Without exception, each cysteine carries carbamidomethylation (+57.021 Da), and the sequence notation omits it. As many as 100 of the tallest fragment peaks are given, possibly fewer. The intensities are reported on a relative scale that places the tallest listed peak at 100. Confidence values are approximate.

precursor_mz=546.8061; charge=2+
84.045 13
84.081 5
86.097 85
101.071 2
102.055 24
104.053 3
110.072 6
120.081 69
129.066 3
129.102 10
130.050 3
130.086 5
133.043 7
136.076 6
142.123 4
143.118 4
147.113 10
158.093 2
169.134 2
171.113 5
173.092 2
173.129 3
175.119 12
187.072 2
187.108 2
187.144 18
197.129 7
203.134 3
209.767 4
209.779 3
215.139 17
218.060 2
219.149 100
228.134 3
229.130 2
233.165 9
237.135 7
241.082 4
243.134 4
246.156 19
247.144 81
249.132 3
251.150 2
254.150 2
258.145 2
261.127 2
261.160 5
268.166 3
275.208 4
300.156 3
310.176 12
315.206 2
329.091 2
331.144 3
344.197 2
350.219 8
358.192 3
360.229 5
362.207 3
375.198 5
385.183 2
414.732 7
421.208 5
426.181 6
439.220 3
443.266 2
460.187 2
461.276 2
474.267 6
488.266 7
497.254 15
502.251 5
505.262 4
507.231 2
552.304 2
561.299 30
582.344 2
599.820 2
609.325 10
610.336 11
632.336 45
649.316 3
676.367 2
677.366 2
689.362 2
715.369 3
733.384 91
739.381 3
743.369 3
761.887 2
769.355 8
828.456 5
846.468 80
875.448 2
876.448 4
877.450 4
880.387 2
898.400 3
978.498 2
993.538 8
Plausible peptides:
1) VFLTASVEAR - 0.99
Modified residues: none; Formula: C49H81N13O15; Precursor mass error: +0.1 ppm; Bond coverage: 9 of 9; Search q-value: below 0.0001; Observed mass: 1091.598 Da; Order not shown by the fragments: none
What each peak is: 175.119 -> y1, 246.156 -> y2, 375.198 -> y3, 474.267 -> y4, 561.299 -> y5, 632.336 -> y6, 733.384 -> y7, 846.468 -> y8, 993.538 -> y9, 247.144 -> b2, 360.229 -> b3, 461.276 -> b4, 158.093 -> y1-NH3, 715.369 -> y7-H2O, 358.192 -> y7-H2O++, 828.456 -> y8-H2O, 414.732 -> y8-H2O++, 488.266 -> y9-H2O++, 443.266 -> b4-H2O, 219.149 -> a2, 173.092 -> int TA, 187.108 -> int SV, 187.144 -> int LT-CO, 197.129 -> int LT-H2O, 215.139 -> int LT, 233.165 -> int FL-CO, 258.145 -> int ASV, 261.160 -> int FL, 300.156 -> int VEA, 344.197 -> int FLT-H2O, 362.207 -> int FLT, 84.045 -> Imm-E-H2O, 86.097 -> Imm-L/I, 102.055 -> Imm-E, 120.081 -> Imm-F
Probably co-isolated: VHIM(ox)LEECGLEYK (3+, m/z 546.26): 147.113 -> y1, 237.135 -> b2, 310.176 -> y2, 350.219 -> b3, 439.220 -> y3, 497.254 -> b4, 552.304 -> y4, 609.325 -> y5, 610.336 -> b5, 739.381 -> b6, 769.355 -> y6, 898.400 -> y7

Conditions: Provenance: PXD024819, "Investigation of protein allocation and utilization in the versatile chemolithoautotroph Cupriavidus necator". The biological material was derived from Cupriavidus necator H16. Recorded for this sample: strain: H16 (DSM 428); genome: GCA_000009285.2; material: whole cells; setting: chemostat steady state; medium: minimal medium, ammonium limitation (fructose carbon source); dilution rate: 0.20 per hour. The proteins had been digested by trypsin. Acquisition: HCD on Q Exactive HF.